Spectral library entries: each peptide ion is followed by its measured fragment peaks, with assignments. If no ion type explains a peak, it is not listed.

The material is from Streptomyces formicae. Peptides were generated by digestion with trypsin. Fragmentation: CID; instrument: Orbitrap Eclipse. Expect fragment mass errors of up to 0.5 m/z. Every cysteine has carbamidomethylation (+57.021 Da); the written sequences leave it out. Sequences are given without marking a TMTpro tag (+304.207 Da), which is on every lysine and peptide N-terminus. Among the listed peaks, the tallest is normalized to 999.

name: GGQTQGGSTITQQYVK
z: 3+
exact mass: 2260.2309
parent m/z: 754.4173
> (856.36,999) b14(2+)
> (451.29,729) y1
> (550.40,694) y2
> (905.93,469) b15(2+)
> (713.47,366) y3
> (1191.60,344) b10
> (587.30,340) b10-18(2+)
> (774.90,285) b13(2+)
> (1070.60,186) y6
> (841.54,171) y4
> (714.44,104) y3 M+1
> (530.71,99) b9-18(2+)
> (646.87,98) b11(2+)
> (551.38,94) y2 M+1
> (842.52,82) y4 M+1
> (1192.64,79) b10 M+1
> (776.39,76) b5
> (969.60,75) y5
> (637.80,74) b11-18(2+)
> (596.31,61) b10(2+)
> (701.92,57) b12-18(2+)
> (1420.64,55) b12
> (1292.54,53) b11
> (710.83,50) b12(2+)
> (1078.51,50) b9
> (977.52,49) b8
> (1071.60,44) y6 M+1
> (620.35,44) a4
> (452.31,44) y1 M+1
> (1060.56,41) b9-18
> (1183.66,36) y7
> (833.43,34) b6
> (1053.54,30) y6-17
//
P(correct): 0.99

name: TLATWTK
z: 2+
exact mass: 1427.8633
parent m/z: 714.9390
> (705.95,999) prec-18(2+)
> (839.53,852) y4
> (910.61,804) y5
> (552.38,775) y2
> (691.42,727) b4
> (738.51,676) y3
> (590.41,675) b3
> (451.28,653) y1
> (1023.60,619) y6
> (519.35,488) b2
> (877.53,457) b5
> (406.29,447) b1
> (978.44,261) b6
> (859.50,231) b5-18
> (673.36,128) b4-18
//
P(correct): 0.99